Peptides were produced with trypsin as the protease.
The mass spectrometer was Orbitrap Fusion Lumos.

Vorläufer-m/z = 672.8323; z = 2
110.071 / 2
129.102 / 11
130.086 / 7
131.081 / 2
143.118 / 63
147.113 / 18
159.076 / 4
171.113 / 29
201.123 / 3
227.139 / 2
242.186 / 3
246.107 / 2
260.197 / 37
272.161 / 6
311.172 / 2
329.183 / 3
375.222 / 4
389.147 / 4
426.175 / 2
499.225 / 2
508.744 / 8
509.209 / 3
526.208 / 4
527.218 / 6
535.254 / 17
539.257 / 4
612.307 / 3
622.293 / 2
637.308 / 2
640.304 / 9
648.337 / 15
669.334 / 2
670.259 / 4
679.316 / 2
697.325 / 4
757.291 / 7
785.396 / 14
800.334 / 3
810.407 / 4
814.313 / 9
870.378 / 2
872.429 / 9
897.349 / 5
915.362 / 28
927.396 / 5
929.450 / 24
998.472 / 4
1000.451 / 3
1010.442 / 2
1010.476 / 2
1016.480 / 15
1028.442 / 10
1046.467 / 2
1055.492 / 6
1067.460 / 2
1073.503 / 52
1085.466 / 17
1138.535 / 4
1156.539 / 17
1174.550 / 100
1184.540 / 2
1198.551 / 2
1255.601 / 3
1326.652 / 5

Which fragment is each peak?
y1 +K = 147.113, y2 +L = 260.197, y3 +D = 375.222, y4 +C[Carbamidomethyl] = 535.254, y5 +L = 648.337, y6 +H = 785.396, y7 +S = 872.429, y8 +G = 929.450, y9 +S = 1016.480, y9++ = 508.744, y10 +G = 1073.503, y11 +T = 1174.550, y12++ +V = 637.308, b2 +AV = 171.113, b3 +T = 272.161, b4 +G = 329.183, b8 = 697.325, b9 +L = 810.407, b11 +C[Carbamidomethyl]D = 1085.466, b12 +L = 1198.551, y1-H2O = 129.102, y1-NH3 = 130.086, y2-H2O = 242.186, y9-H2O = 998.472, y10-H2O = 1055.492, y11-H2O = 1156.539, y12-H2O = 1255.601, b4-H2O = 311.172, b8-H2O = 679.316, b11-H2O = 1067.460, a2 = 143.118, a8 = 669.334, internal TG-CO = 131.081, internal TG = 159.076, internal VT = 201.123, internal TGS = 246.107, internal LC[Carbamidomethyl]D = 389.147, internal HLC[Carbamidomethyl]D = 526.208, imm(H) = 110.071

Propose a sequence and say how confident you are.
AVTGSGSHLC[Carbamidomethyl]DLK (0.99)

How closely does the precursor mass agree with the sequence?
With a calculated m/z of 672.8325, the error comes to -0.2 ppm.

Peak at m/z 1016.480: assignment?
Identity of m/z 1016.480: y9 - the last 9 residues (SGSHLCDLK), charge 1+.